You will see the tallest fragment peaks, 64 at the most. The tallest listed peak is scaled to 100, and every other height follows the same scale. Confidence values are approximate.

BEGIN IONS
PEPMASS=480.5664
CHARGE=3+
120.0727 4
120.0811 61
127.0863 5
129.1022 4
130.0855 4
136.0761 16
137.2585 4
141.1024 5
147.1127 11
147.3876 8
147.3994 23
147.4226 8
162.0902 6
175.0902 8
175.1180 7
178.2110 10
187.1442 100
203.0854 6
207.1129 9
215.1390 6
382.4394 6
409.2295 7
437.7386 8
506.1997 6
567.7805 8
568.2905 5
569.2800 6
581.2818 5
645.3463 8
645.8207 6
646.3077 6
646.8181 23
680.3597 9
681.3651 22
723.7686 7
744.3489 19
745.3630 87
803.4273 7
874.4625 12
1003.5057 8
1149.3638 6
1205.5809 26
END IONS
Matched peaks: F immonium 120.0811; a2 207.1129; y3 409.2295; y8 2+ 437.7386; y10 2+ 567.7805; y12 2+ 646.8181; y7 803.4273; y8 874.4625; y9 1003.5057; y11 1205.5809
What it could be:
#1 FSAMEAGTHVRPH, probability 0.99
Mods: none
Chemical formula: C62H94N20O18S
Theoretical neutral mass: 1438.6776 Da
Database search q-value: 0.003
Neutral mass: 1438.677 Da
Stretches of unproven order: G7-V10, R11-H13

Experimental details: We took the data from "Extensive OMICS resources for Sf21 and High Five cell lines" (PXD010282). The study's record names Spodoptera frugiperda and Trichoplusia ni. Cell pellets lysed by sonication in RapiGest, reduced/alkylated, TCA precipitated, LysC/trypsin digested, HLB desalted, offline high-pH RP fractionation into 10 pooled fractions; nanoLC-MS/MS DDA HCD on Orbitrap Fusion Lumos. Experimental condition: strain: High Five; material: cells; extract: tryptic peptides, high pH reversed-phase prefractionated; method: MaxQuant Andromeda peak list, HCD FTMS. Digestion was done with trypsin. The software merged each recognised isotope cluster into one peak at charge 1.